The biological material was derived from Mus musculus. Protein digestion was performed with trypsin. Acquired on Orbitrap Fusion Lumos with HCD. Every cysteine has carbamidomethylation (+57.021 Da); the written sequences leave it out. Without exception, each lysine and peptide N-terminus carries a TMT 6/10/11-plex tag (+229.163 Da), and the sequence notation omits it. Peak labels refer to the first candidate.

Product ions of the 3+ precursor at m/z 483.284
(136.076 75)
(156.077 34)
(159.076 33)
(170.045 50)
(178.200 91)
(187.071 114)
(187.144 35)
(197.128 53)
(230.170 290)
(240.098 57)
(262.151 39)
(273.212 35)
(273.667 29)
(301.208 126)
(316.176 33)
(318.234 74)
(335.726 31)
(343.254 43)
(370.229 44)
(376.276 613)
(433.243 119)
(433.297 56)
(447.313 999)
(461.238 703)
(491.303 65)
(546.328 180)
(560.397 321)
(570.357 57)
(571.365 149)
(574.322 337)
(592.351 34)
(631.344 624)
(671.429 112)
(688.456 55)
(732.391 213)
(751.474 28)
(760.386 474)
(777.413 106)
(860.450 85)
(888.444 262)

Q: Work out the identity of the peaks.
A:
- y(1) +K, 376.28
- y(2) +A, 447.31
- y(3) +L, 560.40
- y(4) +Q, 688.46
- b(1) +A, 301.21
- b(2) +C, 461.24
- b(3) +L, 574.32
- b(4) +G, 631.34
- b(5) +E, 760.39
- b(6) +Q, 888.44
- y(4)-NH3, 671.43
- a(1), 273.21
- a(2), 433.24
- a(3), 546.33
- a(5), 732.39
- a(6), 860.45
- internal-GE-CO, 159.08
- internal-GE, 187.07
- whole tag, 230.17

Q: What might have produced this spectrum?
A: ACLGEQLAK
Confidence: confident
Alternatives: nothing close

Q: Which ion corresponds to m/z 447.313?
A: Ion: y(2). m/z: 447.313. Corresponds to the last 2 residues (AK), charge 1+.

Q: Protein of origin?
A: Cytochrome P450 2J5 (Cyp2j5, O54749), residues 446 to 454.